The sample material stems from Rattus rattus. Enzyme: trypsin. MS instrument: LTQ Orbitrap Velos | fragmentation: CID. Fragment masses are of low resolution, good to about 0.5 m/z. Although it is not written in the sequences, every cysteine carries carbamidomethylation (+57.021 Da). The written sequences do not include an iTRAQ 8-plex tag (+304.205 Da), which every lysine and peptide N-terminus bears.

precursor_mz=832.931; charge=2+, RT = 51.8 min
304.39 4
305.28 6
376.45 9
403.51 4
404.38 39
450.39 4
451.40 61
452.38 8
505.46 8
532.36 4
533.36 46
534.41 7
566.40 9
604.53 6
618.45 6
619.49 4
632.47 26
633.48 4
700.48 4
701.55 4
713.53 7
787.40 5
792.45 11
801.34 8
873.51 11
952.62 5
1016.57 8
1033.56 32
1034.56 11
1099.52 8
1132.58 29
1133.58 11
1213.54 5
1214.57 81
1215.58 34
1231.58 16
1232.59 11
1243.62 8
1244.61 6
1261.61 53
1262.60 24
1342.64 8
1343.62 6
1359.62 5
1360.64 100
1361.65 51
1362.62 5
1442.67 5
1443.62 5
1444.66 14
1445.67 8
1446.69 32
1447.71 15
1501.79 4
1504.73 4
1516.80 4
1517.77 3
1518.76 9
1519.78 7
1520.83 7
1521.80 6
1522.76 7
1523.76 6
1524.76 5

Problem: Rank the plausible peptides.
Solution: VEVCCFDK, 99%

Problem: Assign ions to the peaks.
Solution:
- 451.40: y1
- 566.40: y2
- 713.53: y3
- 873.51: y4
- 1033.56: y5
- 1132.58: y6
- 1261.61: y7
- 404.38: b1
- 533.36: b2
- 632.47: b3
- 792.45: b4
- 952.62: b5
- 1099.52: b6
- 1214.57: b7
- 1016.57: y5-NH3
- 1243.62: y7-H2O
- 376.45: a1
- 505.46: a2
- 604.53: a3
- 452.38: y1 isotope
- 534.41: b2 isotope
- 633.48: b3 isotope
- 1034.56: y5 isotope
- 1133.58: y6 isotope
- 1215.58: b7 isotope
- 1262.60: y7 isotope

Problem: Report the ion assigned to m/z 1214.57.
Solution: m/z 1214.57 corresponds to b7, i.e. the first 7 residues (VEVCCFD), charge 1+.

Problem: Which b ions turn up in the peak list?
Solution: b1, b2, b3, b4, b5, b6 and b7.